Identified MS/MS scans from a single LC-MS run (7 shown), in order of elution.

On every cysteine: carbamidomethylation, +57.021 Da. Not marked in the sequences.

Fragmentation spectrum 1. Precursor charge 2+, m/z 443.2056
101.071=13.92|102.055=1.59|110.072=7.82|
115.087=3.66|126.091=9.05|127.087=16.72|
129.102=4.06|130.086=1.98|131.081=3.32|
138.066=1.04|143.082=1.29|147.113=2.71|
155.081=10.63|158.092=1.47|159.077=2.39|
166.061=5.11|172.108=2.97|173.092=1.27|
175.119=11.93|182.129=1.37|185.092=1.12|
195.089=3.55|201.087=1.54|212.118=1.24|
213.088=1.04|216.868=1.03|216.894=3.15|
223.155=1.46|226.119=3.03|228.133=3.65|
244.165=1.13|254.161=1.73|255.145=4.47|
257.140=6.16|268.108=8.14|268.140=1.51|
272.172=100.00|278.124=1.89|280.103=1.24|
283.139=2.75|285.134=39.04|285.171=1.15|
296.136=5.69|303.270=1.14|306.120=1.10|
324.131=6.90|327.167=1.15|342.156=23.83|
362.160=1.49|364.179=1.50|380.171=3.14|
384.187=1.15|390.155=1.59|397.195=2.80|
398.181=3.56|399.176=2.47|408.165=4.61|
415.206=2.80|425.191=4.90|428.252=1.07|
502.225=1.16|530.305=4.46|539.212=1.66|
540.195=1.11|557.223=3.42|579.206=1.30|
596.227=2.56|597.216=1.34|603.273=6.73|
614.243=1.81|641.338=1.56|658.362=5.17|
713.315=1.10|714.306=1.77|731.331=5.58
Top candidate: GPQTDDPR
Probability: 0.98
Other candidates: none
Ions assigned:
immonium Q: 101.07
a2: 127.09
b2: 155.08
y1-NH3: 158.09
y1: 175.12
int(DP-CO): 185.09
int(DP): 213.09
int(PQ): 226.12
y2-H2O: 254.16
a3: 255.15
y2: 272.17
b3: 283.14
int(PQT): 327.17
b4: 384.19
y4: 502.23
int(PQTDD): 557.22
b6-H2O: 596.23
b6-NH3: 597.22
y5: 603.27
b6: 614.24
y6-H2O: 713.32
y6-NH3: 714.31
y6: 731.33

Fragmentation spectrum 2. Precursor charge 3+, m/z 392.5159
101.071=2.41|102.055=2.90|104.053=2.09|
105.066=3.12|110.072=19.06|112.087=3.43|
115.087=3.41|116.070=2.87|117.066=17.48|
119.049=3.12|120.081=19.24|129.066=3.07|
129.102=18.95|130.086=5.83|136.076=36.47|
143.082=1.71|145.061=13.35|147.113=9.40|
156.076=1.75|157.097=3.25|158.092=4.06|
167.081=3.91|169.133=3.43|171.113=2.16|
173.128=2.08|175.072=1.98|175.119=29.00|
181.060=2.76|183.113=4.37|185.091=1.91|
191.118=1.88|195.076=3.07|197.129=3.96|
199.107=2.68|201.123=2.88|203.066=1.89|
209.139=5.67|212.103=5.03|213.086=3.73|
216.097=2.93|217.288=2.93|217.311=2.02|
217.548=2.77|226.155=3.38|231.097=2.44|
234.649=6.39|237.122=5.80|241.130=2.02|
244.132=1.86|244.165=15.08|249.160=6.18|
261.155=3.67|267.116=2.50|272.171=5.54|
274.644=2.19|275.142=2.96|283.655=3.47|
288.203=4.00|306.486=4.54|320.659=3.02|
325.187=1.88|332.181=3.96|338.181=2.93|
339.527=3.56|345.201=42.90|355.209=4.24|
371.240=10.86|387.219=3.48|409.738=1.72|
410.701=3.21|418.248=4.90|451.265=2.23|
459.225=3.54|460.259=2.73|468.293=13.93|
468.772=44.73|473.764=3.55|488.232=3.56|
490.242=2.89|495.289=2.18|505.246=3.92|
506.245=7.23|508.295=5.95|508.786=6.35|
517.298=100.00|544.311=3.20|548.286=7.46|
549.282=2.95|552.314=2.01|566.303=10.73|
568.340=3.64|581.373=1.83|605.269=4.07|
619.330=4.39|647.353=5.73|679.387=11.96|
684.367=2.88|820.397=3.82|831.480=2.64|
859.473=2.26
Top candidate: EEPSKDWER
Probability: 0.90
Other candidates: none
Ions assigned:
a1: 102.06
immonium R-NH3: 112.09
y1-NH3: 158.09
y1: 175.12
a2: 231.10
y7+++: 306.49
y6++: 410.70
y7++: 459.23
y3: 490.24
y4: 605.27
y6: 820.40

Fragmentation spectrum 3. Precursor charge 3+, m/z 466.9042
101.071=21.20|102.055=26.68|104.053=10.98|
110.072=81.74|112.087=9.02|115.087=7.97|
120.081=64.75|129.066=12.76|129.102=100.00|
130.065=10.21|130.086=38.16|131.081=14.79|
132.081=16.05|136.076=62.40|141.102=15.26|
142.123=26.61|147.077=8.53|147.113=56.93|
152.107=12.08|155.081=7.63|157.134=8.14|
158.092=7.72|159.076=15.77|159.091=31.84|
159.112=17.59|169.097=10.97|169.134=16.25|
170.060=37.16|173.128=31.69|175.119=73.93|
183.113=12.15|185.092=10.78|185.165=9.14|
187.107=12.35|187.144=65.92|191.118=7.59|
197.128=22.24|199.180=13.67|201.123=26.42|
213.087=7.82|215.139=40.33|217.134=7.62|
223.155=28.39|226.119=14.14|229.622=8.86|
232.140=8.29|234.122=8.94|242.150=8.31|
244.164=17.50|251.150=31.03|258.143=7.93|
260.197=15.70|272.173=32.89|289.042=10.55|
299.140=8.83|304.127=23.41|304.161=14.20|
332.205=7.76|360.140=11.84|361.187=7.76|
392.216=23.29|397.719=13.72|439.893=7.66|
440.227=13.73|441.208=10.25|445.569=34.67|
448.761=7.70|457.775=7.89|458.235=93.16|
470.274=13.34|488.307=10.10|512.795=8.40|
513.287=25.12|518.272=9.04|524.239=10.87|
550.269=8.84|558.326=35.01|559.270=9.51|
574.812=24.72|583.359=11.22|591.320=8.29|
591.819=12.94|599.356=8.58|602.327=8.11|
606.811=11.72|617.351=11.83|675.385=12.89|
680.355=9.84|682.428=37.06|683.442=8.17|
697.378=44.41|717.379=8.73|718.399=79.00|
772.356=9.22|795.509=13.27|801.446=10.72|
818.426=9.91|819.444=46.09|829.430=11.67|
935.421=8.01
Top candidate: WLRPSGPM[Oxidation]PADR
Probability: 0.99
Other candidates: none
Ions assigned:
immonium M: 104.05
immonium R-NH3: 112.09
y1-NH3: 158.09
immonium W: 159.09
y1: 175.12
y4++: 229.62
a2: 272.17
y3: 361.19
b7++: 397.72
y4-H2O: 440.23
y4-NH3: 441.21
precursor-CH4SO+++: 445.57
y4: 458.24
y10-CH4SO++: 518.27
y10++: 550.27
y11-CH4SO++: 574.81
y11++: 606.81
b6-NH3: 680.36
b6: 697.38
Probable co-eluting peptide: LTTEEVIK (2+, m/z 466.77): y1 147.11, b2 215.14, y2 260.20, y4 488.31, y5 617.35, y6 718.40, y7 819.44

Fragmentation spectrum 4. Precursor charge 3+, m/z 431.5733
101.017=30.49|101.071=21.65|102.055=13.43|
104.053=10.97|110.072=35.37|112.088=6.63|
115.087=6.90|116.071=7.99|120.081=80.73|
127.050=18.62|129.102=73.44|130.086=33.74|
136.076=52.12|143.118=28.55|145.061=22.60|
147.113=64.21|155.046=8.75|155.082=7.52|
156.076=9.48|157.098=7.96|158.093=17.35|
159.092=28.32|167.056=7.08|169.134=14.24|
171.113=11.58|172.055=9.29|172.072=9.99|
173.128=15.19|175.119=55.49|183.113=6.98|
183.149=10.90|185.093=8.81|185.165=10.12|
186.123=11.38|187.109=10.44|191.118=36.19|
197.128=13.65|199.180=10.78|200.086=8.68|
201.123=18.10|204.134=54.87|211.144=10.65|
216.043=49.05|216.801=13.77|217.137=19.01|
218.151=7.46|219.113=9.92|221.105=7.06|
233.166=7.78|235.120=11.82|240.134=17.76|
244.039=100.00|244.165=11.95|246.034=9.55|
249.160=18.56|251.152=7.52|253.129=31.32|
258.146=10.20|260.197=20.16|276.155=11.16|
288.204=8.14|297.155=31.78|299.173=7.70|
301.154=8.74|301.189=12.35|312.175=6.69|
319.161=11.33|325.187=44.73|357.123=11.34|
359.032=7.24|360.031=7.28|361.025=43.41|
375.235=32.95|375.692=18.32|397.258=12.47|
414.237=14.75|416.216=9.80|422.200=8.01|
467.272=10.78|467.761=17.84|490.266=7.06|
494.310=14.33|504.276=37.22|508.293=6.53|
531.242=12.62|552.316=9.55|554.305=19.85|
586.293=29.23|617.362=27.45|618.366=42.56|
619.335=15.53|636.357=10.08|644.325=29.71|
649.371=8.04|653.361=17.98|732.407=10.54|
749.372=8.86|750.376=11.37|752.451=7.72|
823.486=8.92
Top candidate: GNGLQAVQQHIK
Probability: 0.90
Other candidates: none
Ions assigned:
immonium Q: 101.07
immonium H: 110.07
y1-H2O: 129.10
y1-NH3: 130.09
y1: 147.11
b2-NH3: 155.05
b2: 172.07
y2: 260.20
y3: 397.26
y8-NH3++: 467.76
y4-NH3: 508.29
y5-NH3: 636.36
y5: 653.36
b8-H2O: 750.38
y6: 752.45
y7: 823.49

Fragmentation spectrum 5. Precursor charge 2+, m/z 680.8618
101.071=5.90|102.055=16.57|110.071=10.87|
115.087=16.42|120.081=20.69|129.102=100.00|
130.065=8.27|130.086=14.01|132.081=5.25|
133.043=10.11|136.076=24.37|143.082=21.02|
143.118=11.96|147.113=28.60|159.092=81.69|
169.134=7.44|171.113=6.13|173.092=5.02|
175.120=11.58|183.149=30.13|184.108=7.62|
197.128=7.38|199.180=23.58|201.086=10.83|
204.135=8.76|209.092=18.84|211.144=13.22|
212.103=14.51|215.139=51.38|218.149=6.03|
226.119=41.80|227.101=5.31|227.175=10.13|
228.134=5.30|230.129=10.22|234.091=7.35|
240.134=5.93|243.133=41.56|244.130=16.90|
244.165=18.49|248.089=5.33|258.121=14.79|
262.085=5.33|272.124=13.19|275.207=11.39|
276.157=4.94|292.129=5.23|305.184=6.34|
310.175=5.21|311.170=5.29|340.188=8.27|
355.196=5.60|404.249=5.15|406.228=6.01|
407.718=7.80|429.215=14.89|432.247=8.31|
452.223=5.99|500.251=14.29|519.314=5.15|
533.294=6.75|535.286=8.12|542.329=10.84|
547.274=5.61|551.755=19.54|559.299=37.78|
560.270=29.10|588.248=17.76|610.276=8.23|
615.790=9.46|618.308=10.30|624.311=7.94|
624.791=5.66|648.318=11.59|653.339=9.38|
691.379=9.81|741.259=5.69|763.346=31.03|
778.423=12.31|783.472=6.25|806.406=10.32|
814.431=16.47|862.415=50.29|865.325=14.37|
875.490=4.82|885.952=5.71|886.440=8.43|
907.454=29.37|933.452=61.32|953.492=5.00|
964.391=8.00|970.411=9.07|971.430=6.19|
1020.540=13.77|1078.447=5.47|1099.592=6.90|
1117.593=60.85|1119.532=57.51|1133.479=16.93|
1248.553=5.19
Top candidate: DKPIEMQLTSAK
Probability: 0.99
Other candidates: none
Ions assigned:
immonium Q: 101.07
immonium E: 102.06
y1-H2O: 129.10
y1-NH3: 130.09
y1: 147.11
y2: 218.15
b2-H2O: 226.12
b2-NH3: 227.10
b2: 244.13
y3: 305.18
y4: 406.23
y5: 519.31
y10++: 559.30
y8: 907.45
y9: 1020.54
y10-H2O: 1099.59
y10: 1117.59

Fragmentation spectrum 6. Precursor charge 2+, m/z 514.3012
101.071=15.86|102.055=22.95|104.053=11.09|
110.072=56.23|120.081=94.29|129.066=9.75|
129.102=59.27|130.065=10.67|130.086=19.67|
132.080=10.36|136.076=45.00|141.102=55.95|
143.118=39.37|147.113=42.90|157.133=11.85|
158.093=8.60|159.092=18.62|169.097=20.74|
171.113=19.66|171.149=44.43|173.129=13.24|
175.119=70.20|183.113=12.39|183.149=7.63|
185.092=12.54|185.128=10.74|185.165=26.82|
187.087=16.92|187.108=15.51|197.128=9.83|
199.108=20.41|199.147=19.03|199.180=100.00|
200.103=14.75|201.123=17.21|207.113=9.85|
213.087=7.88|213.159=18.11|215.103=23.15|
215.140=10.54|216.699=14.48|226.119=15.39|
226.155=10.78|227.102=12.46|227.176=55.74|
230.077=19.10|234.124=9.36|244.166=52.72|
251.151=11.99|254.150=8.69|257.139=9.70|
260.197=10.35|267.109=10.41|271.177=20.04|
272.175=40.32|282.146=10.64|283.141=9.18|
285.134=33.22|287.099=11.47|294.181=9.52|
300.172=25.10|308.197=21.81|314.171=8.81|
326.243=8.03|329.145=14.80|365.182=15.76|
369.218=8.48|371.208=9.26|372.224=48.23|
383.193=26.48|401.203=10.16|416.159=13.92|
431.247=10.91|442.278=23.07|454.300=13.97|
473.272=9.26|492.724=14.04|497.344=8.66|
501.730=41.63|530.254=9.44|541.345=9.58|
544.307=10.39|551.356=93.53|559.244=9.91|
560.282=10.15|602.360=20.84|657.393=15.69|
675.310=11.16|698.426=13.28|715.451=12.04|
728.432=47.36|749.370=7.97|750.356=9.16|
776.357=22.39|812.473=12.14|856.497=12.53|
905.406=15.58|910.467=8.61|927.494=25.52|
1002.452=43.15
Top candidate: LWALATPQK
Probability: 0.90
Other candidates: none
Ions assigned:
immonium Q: 101.07
y1-H2O: 129.10
y1-NH3: 130.09
y1: 147.11
immonium W: 159.09
a2: 272.18
b2: 300.17
b3: 371.21
y3: 372.22
y4: 473.27
y5: 544.31
y6: 657.39
y7: 728.43
Probable co-eluting peptide: LLVVDPETDEHFK (3+, m/z 514.60): b2 227.18, y2 294.18, b3 326.24, y4 560.28, y5 675.31, y6 776.36, y7 905.41, y8 1002.45

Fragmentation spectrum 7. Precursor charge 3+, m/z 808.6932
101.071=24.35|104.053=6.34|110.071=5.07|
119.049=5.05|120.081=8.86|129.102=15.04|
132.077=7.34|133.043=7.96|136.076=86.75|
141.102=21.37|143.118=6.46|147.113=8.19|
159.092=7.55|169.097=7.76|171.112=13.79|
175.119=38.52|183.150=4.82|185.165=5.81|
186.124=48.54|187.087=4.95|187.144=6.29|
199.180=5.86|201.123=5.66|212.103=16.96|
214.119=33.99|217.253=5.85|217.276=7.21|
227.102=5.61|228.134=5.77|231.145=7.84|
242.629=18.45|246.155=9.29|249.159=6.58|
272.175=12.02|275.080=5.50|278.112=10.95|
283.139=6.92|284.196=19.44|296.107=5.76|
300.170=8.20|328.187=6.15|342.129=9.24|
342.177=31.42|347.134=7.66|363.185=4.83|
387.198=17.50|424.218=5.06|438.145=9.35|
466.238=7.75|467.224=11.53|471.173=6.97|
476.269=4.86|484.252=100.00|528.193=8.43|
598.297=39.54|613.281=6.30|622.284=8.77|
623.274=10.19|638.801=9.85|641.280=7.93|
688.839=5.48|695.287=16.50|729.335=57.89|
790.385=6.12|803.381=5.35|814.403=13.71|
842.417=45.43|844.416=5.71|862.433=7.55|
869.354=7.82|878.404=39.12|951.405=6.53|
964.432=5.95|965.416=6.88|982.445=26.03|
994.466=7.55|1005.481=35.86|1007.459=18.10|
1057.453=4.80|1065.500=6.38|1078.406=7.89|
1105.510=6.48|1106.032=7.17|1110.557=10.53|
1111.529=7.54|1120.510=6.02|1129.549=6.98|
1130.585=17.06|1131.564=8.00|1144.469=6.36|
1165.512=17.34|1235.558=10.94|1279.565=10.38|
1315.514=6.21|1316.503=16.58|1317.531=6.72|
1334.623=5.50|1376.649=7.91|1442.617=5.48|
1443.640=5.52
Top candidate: NVQPEDEGIYNCYIMNPPDR
Probability: 0.99
Other candidates: none
Ions assigned:
immonium Q: 101.07
immonium M: 104.05
immonium C(cam): 133.04
immonium Y: 136.08
int(GI-CO): 143.12
int(GI): 171.11
y1: 175.12
a2: 186.12
int(NP): 212.10
b2: 214.12
int(PE): 227.10
int(VQ): 228.13
y4++: 242.63
int(NC): 275.08
int(YN): 278.11
int(PED): 342.13
b3: 342.18
y3: 387.20
int(YNC): 438.15
y4-H2O: 466.24
y4-NH3: 467.22
int(PEDE): 471.17
y4: 484.25
int(PEDEG): 528.19
y5: 598.30
int(PEDEGI): 641.28
y6: 729.34
y7: 842.42
b8: 869.35
b9-H2O: 964.43
b9-NH3: 965.42
b9: 982.45
y8: 1005.48
y9: 1165.51
y10: 1279.57
y11: 1442.62

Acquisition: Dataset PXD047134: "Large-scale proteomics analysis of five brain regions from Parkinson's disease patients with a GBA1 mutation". Species sampled: Homo sapiens. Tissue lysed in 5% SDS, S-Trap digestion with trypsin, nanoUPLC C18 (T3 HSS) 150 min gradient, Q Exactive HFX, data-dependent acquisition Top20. The sample: material: brain tissue; clinical group: idiopathic Parkinson's disease. The proteins were cleaved with trypsin. Fragmentation | HCD.